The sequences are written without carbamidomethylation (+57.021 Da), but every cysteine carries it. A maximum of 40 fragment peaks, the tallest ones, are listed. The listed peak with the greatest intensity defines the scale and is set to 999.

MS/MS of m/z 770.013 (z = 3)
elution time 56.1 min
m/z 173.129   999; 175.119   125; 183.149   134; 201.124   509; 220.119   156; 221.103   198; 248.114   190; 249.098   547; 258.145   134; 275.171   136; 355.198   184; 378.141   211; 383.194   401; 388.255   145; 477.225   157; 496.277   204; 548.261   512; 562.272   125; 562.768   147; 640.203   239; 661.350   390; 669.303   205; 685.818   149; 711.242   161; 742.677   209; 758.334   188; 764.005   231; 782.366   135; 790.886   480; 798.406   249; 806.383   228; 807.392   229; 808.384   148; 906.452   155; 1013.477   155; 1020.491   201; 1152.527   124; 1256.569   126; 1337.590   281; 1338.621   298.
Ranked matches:
1. QHEM(+15.99)DAPINDQNTHLANMGR	good
Modified residues: oxidation on M4 | Chemical formula: C92H146N32O34S2 | Calculated monoisotopic mass: 2307.0121 Da | Bond coverage: 7 of 19 | Observed mass: 2307.017 Da | Stretches of unproven order: Q1-A6, P7-I8, N9-T13, N17-G19
Assigned peaks:
175.12 y1
477.23 y4
548.26 y5
661.35 y6
798.41 y7
685.82 y12^2
790.89 y14^2
562.27 y10-H2O^2
562.77 y10-NH3^2
782.37 y14-NH3^2
248.11 b2-H2O
249.10 b2-NH3
378.14 b3-NH3
640.20 b5-NH3
711.24 b6-NH3
764.01 precursor-H2O^3

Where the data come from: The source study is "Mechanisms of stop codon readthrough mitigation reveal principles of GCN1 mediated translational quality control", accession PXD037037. The study covers Caenorhabditis elegans and Homo sapiens. The digest was prepared with trypsin. Spectra from Q Exactive HF, fragmentation method HCD.